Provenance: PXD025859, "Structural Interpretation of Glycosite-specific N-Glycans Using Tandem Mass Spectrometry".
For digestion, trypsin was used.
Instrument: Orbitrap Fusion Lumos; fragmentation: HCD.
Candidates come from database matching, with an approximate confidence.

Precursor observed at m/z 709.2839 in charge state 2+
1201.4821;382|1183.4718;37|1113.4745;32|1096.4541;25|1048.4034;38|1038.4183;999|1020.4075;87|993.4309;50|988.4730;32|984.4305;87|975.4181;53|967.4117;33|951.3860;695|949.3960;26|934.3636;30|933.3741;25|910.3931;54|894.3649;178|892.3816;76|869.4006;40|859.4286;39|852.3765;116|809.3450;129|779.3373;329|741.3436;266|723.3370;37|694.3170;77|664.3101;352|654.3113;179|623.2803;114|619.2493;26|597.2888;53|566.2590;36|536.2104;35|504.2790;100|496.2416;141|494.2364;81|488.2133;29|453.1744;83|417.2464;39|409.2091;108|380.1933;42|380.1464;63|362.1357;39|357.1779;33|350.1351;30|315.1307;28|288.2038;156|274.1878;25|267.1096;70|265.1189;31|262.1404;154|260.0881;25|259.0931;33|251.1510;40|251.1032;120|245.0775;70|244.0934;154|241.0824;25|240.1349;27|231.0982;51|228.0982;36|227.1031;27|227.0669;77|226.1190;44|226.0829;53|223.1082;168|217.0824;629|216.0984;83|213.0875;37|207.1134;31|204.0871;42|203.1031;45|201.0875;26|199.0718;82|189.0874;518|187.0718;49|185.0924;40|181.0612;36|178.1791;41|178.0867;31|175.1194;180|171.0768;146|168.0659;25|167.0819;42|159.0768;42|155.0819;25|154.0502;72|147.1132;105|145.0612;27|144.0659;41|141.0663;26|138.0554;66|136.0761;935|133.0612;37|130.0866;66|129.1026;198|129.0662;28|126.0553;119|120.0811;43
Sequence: SEYSGDDC[+57.0215]SELR
Match confidence: 99%
Molecular formula: C55H84N16O26S | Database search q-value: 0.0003 | Observed mass: 1416.553 Da | Cleavage: one end was not made by the enzyme
Peak annotations:
175.1194: y1
288.2038: y2
417.2464: y3
504.2790: y4
664.3101: y5
779.3373: y6
894.3649: y7
951.3860: y8
1038.4183: y9
1201.4821: y10
217.0824: b2
380.1464: b3
933.3741: y8-18
934.3636: y8-17
1020.4075: y9-18
1183.4718: y10-18
199.0718: b2-18
362.1357: b3-18
189.0874: a2
145.0612: int SG
223.1082: int YS-28
251.1032: int YS
260.0881: int SGD
136.0761: Y immonium